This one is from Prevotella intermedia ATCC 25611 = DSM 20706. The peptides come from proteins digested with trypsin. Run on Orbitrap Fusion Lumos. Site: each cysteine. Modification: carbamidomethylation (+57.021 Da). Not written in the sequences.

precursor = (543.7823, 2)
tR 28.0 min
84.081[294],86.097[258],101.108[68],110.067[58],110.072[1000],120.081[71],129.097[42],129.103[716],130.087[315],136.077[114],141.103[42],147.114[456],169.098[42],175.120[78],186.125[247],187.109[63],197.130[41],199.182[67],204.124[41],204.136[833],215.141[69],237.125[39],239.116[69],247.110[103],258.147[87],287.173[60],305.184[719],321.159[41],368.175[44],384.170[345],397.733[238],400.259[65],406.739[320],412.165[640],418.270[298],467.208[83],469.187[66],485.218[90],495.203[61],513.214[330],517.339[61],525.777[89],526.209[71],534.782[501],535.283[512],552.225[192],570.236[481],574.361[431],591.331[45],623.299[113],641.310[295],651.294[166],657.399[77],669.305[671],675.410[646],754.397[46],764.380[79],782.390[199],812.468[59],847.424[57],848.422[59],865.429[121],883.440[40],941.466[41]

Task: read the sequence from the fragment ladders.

The uncharged mass of the precursor at m/z 543.7823 (2+) is 1085.550 Da.

With water plus a proton (19.018) as the starting point, the y ladder from the C-terminus reads:
y1 147.114: +128.096 = K
y2 204.136: +57.022 = G
y3 305.184: +101.048 = T
y4 418.270: +113.086 = L/I
y5 517.339: +99.069 = V
y6 574.361: +57.022 = G
y7 675.410: +101.049 = T
y8 812.468: +137.058 = H
Step from the final y ion to the whole peptide (MH+): 274.09 = a mass that would fit C(+57.02) + N

b series | from N-terminus | start H+ (1.007):
b ion 412.165: +411.158 = a gap, left open
b ion 513.214: +101.049 = T
b ion 570.236: +57.022 = G
b ion 669.305: +99.069 = V
b ion 782.390: +113.085 = L/I
b ion 883.440: +101.050 = T
From: last b ion; to: whole peptide (MH+ - H2O); difference: 185.11 = a mass that would fit G + K

These steps get as far as [274.09 Da]HTGVLTGK, leaving the gaps open. L stands for leucine or isoleucine, which have the same mass.

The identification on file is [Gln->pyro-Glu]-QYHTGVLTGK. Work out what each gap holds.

[Gln->pyro-Glu]-QY accounts for the 274.09 gap (calc. 274.095).
The peptide's calculated mass is 1085.551 Da.

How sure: confident
Peak labels:
mz,ion
84.081,immonium K-NH3
86.097,immonium L/I
101.108,immonium K
110.072,immonium H
129.103,y1-H2O
130.087,y1-NH3
136.077,immonium Y
147.114,y1
186.125,y2-H2O
187.109,y2-NH3
197.130,int(LT-H2O)
204.136,y2
215.141,int(LT)
239.116,int(HT)
247.110,a2
258.147,int(TGV)
287.173,y3-H2O
305.184,y3
384.170,a3
397.733,y8-H2O++
400.259,y4-H2O
406.739,y8++
412.165,b3
418.270,y4
485.218,a4
495.203,b4-H2O
513.214,b4
517.339,y5
534.782,parent-H2O++
535.283,parent-H2O++ 13C
552.225,b5-H2O
570.236,b5
574.361,y6
641.310,a6
651.294,b6-H2O
657.399,y7-H2O
669.305,b6
675.410,y7
754.397,a7
764.380,b7-H2O
782.390,b7
812.468,y8
865.429,b8-H2O
883.440,b8